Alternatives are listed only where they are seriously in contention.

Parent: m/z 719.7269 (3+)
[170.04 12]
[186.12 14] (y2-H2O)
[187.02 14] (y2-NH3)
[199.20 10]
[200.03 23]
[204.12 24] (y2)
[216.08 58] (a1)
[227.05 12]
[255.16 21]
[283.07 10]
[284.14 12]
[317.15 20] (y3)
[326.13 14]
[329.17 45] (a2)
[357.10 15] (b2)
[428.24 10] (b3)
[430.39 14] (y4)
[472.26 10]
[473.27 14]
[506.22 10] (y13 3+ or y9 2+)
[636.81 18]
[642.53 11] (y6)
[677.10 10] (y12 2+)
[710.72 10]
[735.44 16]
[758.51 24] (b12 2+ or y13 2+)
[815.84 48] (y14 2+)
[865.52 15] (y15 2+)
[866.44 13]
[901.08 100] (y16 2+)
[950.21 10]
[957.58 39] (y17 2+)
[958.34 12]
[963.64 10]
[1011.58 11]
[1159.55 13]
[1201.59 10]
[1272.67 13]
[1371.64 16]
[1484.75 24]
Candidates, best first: {"(cam)-WLAVDYENVRPDIVLLGK": 0.85, "something else": 0.15}
Modifications: carbamidomethylation on the N-terminus; Calculated monoisotopic mass: 2156.1630 Da; Error: -1.9 ppm; Intensity explained: 60%; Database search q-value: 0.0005; Protein match: Ornithine aminotransferase, mitochondrial (OAT, P04181); Position in protein: 275-292; Protein's organism: Homo sapiens; Precursor neutral mass: 2156.159 Da; Residues the ladder does not order: D5-Y6, E7-D12, I13-V14, G17-K18

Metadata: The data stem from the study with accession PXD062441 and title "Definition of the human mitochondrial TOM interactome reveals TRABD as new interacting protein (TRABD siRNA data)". The sample material stems from Homo sapiens. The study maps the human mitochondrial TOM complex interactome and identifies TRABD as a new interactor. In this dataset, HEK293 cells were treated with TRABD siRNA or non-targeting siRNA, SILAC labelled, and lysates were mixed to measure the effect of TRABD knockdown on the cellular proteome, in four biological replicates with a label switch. Experimental condition: strain: HEK293 Flp-In T-REx; material: whole cell lysate; medium: SILAC DMEM high glucose with 10% dialyzed FBS; time: 72 h after siRNA transfection; silac mix: TRABD siRNA versus non-targeting siRNA. The enzyme used for digestion was trypsin. Tandem mass spectra were obtained on Orbitrap Ascend by means of HCD fragmentation. Expect fragment mass errors of up to 0.5 m/z.